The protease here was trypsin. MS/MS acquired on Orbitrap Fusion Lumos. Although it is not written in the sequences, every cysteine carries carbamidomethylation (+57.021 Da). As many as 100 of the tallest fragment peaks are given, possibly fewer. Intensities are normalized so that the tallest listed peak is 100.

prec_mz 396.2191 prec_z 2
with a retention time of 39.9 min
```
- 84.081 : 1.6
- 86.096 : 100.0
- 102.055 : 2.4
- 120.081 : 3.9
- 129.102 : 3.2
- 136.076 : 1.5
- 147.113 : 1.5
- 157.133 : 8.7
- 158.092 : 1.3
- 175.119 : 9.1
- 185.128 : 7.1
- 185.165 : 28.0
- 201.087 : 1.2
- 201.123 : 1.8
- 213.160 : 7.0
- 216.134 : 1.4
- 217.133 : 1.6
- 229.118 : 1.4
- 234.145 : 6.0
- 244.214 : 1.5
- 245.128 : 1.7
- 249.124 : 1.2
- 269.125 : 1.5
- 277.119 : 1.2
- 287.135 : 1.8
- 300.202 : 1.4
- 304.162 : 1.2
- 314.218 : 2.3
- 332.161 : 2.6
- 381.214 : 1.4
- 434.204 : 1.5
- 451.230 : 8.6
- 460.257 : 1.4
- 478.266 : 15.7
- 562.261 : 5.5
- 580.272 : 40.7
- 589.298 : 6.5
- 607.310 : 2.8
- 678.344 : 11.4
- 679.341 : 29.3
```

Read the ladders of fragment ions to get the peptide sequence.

For the precursor at m/z 396.2191 in charge state 2+, the neutral mass is 790.424 Da.

y ladder from the C-terminus, baseline water + proton = 19.018:
y1 147.113: +128.095 = K
y2 234.145: +87.032 = S
y3 381.214: +147.069 = F
y4 478.266: +97.052 = P
y5 607.310: +129.044 = E
y6 678.344: +71.034 = A
Difference between MH+ and the last y ion: 113.09 = L/I

Match: IAEPFSK, calculated mass 790.423 Da. These steps cannot tell L from I.

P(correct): 99%
Ions assigned: 86.096 = imm. L/I; 478.266 = y4; 678.344 = y6; 157.133 = a2; 185.128 = b2; 589.298 = y5-H2O; 234.145 = y2; 120.081 = imm. F; 129.102 = y1-H2O; 607.310 = y5; 332.161 = internal-PFS; 102.055 = imm. E; 245.128 = internal-PF; 217.133 = internal-PF-CO; 84.081 = imm. K-NH3; 147.113 = y1; 381.214 = y3; 216.134 = y2-H2O; 460.257 = y4-H2O; 201.087 = internal-AE; 304.162 = y5++